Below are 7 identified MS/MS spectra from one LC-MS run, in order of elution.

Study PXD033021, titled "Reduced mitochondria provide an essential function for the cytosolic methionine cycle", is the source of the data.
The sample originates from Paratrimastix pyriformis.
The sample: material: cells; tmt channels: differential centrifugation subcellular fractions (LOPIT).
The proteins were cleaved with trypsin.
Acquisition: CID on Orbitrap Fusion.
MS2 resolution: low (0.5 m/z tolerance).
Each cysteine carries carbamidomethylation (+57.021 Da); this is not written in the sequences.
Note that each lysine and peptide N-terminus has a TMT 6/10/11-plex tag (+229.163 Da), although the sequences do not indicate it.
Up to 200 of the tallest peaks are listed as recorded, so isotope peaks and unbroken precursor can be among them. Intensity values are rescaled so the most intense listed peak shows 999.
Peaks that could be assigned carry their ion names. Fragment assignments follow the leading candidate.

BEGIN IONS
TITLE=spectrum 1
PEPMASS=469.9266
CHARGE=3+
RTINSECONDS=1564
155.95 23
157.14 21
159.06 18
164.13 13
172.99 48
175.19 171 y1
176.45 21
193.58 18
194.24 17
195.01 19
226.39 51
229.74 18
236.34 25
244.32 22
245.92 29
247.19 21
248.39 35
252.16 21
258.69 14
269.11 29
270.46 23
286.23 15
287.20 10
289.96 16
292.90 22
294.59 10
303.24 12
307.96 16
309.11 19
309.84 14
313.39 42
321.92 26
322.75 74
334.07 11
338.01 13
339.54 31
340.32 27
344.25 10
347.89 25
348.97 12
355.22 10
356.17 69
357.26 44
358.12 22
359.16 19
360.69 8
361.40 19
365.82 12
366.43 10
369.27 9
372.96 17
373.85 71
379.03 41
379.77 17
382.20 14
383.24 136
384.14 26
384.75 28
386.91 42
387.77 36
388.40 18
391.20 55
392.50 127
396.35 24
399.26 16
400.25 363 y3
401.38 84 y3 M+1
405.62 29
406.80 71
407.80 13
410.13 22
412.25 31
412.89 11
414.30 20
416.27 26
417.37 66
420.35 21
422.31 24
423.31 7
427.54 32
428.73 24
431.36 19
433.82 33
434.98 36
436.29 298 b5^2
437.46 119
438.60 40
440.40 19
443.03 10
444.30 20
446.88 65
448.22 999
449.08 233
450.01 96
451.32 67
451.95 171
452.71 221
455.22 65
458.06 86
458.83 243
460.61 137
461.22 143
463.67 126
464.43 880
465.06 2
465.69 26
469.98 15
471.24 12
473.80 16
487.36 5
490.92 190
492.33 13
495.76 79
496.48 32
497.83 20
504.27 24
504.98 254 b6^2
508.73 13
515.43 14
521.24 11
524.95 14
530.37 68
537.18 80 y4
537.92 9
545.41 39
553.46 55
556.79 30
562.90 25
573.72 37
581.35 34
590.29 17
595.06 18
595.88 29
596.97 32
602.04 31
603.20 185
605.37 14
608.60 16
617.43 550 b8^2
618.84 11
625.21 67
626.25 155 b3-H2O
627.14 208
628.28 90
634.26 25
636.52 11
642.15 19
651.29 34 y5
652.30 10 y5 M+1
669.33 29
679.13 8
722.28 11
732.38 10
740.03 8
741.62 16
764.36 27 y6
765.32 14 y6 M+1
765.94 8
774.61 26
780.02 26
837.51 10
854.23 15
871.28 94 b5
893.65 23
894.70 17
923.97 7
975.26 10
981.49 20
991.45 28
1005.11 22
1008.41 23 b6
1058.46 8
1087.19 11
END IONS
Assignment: REELNHPQR
Match confidence: 99%
Modifications: only the fixed ones; Molecular formula: C56[13C]4H99N20[15N]O18; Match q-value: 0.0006; Observed mass: 1406.758 Da

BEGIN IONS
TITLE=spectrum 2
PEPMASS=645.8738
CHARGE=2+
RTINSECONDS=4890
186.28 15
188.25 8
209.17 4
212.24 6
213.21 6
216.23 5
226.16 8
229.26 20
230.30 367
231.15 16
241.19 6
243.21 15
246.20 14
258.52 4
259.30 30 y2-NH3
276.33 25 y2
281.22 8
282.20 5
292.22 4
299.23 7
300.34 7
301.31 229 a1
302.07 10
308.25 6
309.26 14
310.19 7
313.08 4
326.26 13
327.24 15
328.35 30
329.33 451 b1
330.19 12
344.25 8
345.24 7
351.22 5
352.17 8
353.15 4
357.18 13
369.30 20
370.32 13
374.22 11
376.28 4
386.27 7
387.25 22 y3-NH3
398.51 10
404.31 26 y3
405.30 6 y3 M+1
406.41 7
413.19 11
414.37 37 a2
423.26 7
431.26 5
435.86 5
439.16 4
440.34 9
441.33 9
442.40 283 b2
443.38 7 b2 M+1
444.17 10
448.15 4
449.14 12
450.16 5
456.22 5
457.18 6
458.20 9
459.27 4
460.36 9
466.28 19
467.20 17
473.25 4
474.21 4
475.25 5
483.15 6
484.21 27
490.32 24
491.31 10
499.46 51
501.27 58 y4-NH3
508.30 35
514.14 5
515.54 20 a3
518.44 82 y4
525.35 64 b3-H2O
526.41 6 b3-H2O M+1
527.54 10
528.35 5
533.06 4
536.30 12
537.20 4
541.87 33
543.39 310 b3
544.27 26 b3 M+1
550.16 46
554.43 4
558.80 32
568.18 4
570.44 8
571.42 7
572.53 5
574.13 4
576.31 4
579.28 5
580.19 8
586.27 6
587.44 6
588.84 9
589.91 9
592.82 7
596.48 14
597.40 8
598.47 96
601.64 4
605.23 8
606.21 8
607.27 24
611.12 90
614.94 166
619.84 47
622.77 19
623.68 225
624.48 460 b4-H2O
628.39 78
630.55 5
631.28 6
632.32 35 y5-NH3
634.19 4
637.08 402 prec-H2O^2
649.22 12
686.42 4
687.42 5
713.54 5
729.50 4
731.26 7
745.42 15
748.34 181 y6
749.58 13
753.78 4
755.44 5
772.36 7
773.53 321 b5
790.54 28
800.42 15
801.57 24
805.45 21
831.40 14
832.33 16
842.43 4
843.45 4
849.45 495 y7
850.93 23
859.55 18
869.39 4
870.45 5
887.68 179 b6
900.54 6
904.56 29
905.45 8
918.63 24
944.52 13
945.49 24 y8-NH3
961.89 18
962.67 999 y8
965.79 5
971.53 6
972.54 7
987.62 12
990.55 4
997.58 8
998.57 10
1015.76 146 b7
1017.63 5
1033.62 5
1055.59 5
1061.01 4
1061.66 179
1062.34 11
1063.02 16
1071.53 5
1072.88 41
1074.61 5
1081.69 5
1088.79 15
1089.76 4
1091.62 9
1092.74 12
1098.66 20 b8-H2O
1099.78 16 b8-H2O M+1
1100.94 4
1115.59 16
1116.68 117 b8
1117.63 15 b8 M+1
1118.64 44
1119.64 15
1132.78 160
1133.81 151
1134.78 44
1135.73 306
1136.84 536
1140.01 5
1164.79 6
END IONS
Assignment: VLTVMNQTR
Match confidence: 99%
Modifications: only the fixed ones; Molecular formula: C52[13C]4H100N15[15N]O16S; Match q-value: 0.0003; Observed mass: 1289.733 Da

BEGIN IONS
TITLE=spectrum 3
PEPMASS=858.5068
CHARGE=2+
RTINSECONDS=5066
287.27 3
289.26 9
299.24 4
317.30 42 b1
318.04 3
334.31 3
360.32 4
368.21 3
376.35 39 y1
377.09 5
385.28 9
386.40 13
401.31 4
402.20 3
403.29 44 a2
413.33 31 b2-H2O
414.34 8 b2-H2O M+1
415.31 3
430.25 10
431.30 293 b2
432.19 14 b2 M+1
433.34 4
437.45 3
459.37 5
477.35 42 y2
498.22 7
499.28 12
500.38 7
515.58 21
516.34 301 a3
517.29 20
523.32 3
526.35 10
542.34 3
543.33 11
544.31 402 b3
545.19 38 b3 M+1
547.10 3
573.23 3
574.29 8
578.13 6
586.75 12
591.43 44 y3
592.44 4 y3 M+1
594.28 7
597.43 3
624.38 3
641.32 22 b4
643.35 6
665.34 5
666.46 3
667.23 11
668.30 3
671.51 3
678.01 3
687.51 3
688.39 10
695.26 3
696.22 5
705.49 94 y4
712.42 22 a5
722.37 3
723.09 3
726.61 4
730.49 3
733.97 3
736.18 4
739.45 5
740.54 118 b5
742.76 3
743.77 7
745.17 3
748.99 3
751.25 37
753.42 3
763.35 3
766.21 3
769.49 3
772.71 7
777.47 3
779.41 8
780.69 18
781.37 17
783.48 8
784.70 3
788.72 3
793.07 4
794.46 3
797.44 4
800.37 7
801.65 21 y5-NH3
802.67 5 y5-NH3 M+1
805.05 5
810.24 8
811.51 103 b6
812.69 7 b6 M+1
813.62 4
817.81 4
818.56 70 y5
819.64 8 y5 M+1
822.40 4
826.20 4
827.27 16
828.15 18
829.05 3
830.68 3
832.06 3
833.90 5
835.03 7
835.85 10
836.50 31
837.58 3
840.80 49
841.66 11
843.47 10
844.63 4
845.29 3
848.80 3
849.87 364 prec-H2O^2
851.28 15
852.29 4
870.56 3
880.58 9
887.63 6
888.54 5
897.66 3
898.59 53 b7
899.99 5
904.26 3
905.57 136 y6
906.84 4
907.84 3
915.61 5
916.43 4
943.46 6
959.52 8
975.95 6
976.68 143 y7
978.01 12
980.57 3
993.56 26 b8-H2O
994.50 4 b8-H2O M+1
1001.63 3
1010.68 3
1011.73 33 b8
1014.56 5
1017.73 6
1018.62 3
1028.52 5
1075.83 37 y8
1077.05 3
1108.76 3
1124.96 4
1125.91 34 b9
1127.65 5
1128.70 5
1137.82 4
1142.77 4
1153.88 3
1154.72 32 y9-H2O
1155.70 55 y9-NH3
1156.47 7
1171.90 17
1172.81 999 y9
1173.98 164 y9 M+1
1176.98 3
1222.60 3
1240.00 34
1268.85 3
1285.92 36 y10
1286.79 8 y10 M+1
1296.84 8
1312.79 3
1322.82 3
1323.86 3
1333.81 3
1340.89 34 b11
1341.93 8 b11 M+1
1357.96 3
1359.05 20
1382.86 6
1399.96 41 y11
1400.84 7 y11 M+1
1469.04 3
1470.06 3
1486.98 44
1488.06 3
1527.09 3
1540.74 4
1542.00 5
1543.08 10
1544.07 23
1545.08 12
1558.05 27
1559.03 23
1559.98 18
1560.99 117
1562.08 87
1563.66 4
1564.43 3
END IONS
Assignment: SNIPVASLNNTK
Match confidence: 99%
Modifications: only the fixed ones; Molecular formula: C69[13C]8H132N18[15N]2O23; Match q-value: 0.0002; Observed mass: 1714.999 Da

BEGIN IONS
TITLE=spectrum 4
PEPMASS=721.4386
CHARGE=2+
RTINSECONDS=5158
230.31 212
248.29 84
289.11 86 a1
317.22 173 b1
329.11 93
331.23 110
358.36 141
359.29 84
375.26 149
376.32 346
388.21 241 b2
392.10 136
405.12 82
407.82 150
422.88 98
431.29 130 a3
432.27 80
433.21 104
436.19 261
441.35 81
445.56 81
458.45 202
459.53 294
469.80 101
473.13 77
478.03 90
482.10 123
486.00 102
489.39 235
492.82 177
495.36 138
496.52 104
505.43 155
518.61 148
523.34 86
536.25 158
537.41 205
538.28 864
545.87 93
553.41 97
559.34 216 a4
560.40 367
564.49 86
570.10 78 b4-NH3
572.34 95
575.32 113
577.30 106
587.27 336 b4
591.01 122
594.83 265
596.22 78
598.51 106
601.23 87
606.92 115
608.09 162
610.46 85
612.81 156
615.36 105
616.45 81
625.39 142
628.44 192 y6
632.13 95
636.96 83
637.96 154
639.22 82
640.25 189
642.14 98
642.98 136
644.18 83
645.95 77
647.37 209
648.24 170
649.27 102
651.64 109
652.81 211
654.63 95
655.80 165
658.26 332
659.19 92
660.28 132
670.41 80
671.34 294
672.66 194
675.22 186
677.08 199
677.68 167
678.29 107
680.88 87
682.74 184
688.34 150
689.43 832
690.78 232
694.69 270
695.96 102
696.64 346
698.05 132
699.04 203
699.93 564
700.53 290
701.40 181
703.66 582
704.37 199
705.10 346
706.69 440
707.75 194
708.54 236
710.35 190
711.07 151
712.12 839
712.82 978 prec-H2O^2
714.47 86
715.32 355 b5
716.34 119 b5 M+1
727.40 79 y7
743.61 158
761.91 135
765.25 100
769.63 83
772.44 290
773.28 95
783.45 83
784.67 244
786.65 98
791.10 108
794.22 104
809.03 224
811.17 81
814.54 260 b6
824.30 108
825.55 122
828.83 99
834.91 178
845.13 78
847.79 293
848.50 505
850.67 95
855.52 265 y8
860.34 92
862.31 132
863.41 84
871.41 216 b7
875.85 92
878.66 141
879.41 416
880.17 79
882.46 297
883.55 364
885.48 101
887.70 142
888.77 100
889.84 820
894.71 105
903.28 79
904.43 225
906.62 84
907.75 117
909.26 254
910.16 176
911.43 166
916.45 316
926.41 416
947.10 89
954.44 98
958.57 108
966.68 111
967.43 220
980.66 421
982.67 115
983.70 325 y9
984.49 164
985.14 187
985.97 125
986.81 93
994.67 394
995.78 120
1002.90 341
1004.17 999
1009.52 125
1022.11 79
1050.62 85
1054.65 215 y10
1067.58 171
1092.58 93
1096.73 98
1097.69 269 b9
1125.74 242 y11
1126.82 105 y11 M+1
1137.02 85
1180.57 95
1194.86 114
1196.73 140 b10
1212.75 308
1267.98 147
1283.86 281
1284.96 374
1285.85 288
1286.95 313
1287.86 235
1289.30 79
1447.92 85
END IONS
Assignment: SAAQQVGILVAR
Match confidence: 99%
Modifications: only the fixed ones; Molecular formula: C60[13C]4H113N18[15N]O18; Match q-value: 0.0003; Observed mass: 1440.863 Da

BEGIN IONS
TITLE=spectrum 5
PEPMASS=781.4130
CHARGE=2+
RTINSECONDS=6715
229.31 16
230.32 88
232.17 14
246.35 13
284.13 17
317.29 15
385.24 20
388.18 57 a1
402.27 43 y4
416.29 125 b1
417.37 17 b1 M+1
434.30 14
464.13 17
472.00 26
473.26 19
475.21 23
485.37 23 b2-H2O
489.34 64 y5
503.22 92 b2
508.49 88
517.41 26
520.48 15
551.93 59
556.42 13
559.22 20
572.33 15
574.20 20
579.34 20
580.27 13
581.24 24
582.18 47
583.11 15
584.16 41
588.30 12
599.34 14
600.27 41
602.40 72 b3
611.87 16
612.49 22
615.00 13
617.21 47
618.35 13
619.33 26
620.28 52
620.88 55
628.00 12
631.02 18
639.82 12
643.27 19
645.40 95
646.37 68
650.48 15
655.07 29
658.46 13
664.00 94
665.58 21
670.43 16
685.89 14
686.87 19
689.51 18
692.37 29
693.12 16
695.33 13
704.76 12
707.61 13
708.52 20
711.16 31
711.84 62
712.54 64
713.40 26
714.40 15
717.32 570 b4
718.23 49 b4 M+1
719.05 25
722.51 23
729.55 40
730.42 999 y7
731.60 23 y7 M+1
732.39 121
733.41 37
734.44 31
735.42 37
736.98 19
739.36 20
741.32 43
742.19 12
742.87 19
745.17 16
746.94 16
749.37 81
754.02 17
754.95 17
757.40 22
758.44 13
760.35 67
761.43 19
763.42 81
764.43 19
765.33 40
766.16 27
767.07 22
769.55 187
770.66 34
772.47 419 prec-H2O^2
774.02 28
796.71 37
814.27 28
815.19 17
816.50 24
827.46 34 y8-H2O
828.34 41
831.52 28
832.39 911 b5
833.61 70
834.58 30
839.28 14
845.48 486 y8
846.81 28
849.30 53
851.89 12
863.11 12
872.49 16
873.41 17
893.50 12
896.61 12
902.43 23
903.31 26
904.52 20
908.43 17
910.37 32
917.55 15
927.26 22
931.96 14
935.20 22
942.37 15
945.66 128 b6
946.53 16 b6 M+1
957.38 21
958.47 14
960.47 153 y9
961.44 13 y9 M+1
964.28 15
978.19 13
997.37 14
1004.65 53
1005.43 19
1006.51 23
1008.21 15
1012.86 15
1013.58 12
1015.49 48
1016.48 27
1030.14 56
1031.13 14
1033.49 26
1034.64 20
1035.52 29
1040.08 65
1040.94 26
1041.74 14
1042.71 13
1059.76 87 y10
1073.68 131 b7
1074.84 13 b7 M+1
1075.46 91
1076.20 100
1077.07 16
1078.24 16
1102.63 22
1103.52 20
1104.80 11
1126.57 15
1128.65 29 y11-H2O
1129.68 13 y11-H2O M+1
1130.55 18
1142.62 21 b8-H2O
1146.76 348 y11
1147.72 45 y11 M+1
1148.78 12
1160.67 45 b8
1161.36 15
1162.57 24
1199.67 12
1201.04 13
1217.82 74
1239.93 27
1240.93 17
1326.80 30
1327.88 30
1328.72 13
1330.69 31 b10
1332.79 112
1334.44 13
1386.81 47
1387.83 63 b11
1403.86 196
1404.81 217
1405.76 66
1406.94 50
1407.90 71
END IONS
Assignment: WSVDDLQSGLGR
Match confidence: 99%
Modifications: only the fixed ones; Molecular formula: C65[13C]4H109N18[15N]O22; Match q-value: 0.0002; Observed mass: 1560.811 Da

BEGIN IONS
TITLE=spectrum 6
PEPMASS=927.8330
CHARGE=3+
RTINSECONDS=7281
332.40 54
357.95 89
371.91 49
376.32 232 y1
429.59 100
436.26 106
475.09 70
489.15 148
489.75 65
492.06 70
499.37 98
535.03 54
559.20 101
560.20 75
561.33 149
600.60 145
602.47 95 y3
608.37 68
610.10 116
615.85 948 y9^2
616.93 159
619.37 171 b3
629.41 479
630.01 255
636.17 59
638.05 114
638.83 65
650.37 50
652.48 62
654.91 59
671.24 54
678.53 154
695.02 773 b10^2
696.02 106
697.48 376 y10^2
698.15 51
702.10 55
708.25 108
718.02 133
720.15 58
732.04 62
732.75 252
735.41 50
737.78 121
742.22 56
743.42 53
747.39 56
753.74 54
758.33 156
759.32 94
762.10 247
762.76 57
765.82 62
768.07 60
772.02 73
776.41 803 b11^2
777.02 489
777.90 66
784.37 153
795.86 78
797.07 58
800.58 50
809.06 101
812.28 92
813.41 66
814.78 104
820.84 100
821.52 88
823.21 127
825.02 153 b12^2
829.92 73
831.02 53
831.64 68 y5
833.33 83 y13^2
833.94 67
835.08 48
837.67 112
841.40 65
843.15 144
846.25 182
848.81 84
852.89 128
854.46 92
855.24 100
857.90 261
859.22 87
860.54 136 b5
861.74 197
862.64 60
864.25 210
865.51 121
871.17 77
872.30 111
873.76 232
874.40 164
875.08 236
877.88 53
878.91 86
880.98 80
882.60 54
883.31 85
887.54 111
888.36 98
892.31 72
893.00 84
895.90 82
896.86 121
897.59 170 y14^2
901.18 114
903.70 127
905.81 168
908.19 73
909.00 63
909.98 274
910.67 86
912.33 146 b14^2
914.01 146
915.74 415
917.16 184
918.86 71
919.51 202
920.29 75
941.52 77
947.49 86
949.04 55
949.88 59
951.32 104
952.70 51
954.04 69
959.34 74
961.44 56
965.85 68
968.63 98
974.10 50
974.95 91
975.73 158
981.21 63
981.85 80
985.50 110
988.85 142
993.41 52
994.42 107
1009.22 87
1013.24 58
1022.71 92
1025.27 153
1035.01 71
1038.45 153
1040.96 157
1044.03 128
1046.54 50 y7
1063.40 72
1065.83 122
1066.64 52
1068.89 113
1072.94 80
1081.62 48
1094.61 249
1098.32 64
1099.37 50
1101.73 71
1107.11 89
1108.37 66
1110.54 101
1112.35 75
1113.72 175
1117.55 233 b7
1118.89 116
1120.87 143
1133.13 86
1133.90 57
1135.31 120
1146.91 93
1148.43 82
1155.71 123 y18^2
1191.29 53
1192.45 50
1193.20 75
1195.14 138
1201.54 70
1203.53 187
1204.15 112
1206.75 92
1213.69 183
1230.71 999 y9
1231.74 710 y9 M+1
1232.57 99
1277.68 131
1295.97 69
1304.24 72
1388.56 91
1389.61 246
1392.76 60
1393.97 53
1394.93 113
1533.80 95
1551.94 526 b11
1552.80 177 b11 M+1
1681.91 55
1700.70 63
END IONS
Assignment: NQFIQQETGLYPSSQNDLLK
Match confidence: 99%
Modifications: only the fixed ones; Molecular formula: C118[13C]8H199N29[15N]2O39; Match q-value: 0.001; Observed mass: 2780.477 Da

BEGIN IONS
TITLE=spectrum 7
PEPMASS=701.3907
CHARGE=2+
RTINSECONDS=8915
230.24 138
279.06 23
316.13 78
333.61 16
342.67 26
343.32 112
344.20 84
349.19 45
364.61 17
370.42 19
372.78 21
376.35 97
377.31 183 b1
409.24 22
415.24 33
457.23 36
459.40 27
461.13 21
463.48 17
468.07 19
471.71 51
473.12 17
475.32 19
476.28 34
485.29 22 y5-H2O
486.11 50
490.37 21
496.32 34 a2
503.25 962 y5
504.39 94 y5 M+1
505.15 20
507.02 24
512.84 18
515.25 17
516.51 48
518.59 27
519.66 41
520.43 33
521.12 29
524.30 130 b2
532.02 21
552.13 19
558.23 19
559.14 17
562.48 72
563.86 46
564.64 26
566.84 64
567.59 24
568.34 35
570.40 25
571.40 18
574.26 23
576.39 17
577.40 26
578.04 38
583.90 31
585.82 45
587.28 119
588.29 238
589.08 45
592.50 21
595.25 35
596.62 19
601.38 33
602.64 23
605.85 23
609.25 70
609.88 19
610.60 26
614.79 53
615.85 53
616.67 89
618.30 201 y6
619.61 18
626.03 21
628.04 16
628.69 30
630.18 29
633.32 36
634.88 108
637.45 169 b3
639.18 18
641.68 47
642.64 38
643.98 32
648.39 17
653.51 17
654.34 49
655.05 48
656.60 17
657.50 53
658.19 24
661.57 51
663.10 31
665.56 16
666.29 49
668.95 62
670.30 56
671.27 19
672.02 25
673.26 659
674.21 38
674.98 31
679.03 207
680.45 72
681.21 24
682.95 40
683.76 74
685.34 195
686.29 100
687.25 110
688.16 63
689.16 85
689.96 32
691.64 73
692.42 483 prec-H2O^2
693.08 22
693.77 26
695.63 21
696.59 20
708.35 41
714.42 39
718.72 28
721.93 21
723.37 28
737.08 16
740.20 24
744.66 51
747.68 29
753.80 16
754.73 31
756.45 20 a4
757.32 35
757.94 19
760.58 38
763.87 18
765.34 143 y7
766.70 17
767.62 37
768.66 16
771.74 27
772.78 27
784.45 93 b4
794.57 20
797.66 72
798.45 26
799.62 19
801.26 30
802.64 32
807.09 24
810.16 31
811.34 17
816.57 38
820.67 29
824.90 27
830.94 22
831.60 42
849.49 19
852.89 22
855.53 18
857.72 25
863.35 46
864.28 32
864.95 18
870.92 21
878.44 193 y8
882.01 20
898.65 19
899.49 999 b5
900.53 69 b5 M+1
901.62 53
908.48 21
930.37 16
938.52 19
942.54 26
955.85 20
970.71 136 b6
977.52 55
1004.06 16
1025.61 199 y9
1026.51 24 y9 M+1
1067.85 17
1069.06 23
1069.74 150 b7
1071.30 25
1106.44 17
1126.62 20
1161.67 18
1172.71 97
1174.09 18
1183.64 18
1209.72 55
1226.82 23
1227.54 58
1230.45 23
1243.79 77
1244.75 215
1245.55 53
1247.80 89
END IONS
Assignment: FFLFDAVTGR
Match confidence: 99%
Modifications: only the fixed ones; Molecular formula: C65[13C]4H101N14[15N]O16; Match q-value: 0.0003; Observed mass: 1400.767 Da